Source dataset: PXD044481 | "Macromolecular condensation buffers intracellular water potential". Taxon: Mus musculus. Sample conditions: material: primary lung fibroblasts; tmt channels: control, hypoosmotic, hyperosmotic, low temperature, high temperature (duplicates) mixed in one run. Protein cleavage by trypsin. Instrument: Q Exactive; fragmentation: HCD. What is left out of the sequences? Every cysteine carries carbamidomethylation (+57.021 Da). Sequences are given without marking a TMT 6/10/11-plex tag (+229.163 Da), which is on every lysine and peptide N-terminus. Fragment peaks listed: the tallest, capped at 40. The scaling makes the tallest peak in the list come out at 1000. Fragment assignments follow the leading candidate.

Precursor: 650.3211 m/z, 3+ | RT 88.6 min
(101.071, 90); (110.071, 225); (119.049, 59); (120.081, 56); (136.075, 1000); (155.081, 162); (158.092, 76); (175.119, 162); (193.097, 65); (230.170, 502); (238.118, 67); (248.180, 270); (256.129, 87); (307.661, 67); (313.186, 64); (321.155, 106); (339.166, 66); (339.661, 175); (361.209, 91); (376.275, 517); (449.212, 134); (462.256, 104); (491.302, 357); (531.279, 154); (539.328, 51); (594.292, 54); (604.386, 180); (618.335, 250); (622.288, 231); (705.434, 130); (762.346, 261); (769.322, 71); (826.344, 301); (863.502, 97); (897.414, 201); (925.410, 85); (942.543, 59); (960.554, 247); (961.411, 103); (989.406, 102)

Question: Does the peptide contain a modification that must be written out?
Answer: Yes, the peptide has oxidation on M4.

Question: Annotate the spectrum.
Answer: 376.275 -> y1+ | 491.302 -> y2+ | 604.386 -> y3+ | 705.434 -> y4+ | 863.502 -> y6+ | 960.554 -> y7+ | 361.209 -> b1+ | 462.256 -> b2+ | 622.288 -> b3+ | 769.322 -> b4+ | 826.344 -> b5+ | 989.406 -> b6+ | 942.543 -> y7-H2O+ | 762.346 -> b5-CH4SO+ | 925.410 -> b6-CH4SO+ | 594.292 -> a3+ | 961.411 -> a6+ | 155.081 -> int. PG | 238.118 -> int. PGT-H2O | 256.129 -> int. PGT | 136.075 -> imm. Y | 230.170 -> cleaved tag

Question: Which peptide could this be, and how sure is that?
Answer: {"MTCM[Oxidation]GYPGTTLDK": "confident"}

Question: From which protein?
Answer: Alpha-N-acetylgalactosaminidase (Naga, Q9QWR8), residues 125 to 137.